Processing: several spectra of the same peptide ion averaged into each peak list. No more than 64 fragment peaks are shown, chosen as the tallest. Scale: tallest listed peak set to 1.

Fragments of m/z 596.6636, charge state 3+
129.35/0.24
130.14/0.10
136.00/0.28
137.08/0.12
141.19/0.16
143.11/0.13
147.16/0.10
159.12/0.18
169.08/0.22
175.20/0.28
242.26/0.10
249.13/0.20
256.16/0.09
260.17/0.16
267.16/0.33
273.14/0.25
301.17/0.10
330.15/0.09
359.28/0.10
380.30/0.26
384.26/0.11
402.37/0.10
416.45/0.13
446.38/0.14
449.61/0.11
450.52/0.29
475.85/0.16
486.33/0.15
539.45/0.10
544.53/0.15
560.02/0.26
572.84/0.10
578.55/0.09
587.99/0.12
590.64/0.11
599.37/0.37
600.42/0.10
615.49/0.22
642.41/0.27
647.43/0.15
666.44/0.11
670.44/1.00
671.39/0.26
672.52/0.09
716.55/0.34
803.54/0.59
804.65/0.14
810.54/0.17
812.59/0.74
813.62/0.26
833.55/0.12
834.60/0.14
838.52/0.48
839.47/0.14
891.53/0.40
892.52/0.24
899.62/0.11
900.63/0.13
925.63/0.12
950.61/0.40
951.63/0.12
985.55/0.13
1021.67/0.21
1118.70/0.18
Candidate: REEALAPAFSTAQLKR
Probability correct: 99%
Not ruled out: none
PTMs: none
Elemental formula: C78H130N24O24
Monoisotopic mass: 1786.9690 Da
Backbone bonds with an ion: 11 of 15
Peaks accounted for: y1 175.20 | b7^2 384.26 | y7^2 402.37 | y3 416.45 | y8^2 475.85 | b4 486.33 | y4 544.53 | y10^2 560.02 | b11-H2O^2 578.55 | b5 599.37 | b5+i 600.42 | y5 615.49 | a6 642.41 | b6 670.44 | b6+i 671.39 | y6 716.55 | y7 803.54 | y7+i 804.65 | b8 838.52 | b8+i 839.47 | y8 950.61 | y8+i 951.63 | b9 985.55 | y9 1021.67 | y10 1118.70

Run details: The sample material stems from Zea mays. Fragmented by HCD. Fragments were measured at unit resolution, so match them within 0.5 m/z.